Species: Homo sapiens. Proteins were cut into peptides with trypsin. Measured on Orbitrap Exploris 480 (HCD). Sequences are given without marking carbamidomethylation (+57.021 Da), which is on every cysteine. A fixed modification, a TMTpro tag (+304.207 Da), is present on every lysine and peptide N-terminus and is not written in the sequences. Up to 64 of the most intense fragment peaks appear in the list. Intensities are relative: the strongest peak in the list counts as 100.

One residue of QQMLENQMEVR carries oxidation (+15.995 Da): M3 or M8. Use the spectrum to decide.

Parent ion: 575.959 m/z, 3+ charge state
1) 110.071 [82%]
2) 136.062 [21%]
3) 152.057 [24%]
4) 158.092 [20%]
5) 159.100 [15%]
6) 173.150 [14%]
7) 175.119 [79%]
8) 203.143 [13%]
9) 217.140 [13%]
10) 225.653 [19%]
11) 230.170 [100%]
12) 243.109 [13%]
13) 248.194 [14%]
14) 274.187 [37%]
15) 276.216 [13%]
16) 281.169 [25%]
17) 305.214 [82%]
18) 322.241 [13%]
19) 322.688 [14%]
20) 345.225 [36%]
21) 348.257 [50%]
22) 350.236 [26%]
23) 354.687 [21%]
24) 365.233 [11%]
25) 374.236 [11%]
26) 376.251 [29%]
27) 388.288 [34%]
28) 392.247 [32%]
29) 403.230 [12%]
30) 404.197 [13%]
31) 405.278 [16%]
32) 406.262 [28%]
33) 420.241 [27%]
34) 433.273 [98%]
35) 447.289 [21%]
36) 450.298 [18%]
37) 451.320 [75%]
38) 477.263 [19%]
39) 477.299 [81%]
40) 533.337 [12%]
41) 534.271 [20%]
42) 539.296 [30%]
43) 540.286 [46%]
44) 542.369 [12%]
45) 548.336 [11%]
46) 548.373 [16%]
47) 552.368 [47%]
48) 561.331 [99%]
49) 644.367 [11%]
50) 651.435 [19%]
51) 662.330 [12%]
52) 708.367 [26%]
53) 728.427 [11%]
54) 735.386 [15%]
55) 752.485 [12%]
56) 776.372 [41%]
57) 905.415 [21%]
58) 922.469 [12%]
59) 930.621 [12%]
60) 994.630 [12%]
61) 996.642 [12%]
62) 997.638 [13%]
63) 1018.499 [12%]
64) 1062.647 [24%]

The location is M3: QQM(ox)LENQMEVR. Placement on M3 fits b3 at 708.367, y6 at 776.372 and y7 at 905.415; placement on M8 does not.

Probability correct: 0.99
Assignments:
561.331 → b2
433.273 → b1
305.214 → whole tag
175.119 → y1
776.372 → y6
274.187 → y2
708.367 → b3
905.415 → y7
158.092 → y1-NH3
534.271 → y4
405.278 → a1
1018.499 → y8
662.330 → y5
533.337 → a2
403.230 → y3
644.367 → b3-CH4SO